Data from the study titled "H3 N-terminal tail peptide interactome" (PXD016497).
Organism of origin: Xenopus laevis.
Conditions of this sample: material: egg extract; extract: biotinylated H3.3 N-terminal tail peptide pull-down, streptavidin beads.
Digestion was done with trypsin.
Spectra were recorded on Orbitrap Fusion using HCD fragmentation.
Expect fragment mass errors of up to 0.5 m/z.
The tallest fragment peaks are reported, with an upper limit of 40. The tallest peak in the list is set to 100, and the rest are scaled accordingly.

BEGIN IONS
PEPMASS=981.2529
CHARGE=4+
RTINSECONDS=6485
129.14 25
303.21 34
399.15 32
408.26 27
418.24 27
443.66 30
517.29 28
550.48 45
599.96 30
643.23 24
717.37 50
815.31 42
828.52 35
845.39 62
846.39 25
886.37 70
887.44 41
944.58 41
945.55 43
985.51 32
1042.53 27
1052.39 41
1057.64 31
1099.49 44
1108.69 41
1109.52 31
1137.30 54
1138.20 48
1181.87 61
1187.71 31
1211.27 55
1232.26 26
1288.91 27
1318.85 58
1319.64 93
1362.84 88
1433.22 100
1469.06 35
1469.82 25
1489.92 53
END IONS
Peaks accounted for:
303.21	y3 +GVK
418.24	y4 +D
517.29	y5 +V
717.37	y7 +TV
845.39	y8 +Q
944.58	y9 +V
1057.64	y10 +L
1181.87	y22^2
1288.91	y24^2 +DV
1362.84	y25^2 +F
1469.06	y28^2 +GGV
643.23	b7
815.31	b9 +TA
408.26	b9^2
886.37	b10 +A
443.66	b10^2
985.51	b11 +V
1042.53	b12 +G
1099.49	b13 +G
550.48	b13^2
599.96	b14^2 +V
1052.39	b22^2
1137.30	b24^2 +LG
1211.27	b25^2 +F
1318.85	b27^2 +SE
1433.22	b29^2 +VE
1489.92	b30^2 +L
129.14	a1 or y1-H2O
846.39	y8 M+1
887.44	b10 M+1
Best candidate: RGTGGVDTAAVGGVFDVSN[Deamidated]ADRLGFSEVELVQTVVDGVK, favoured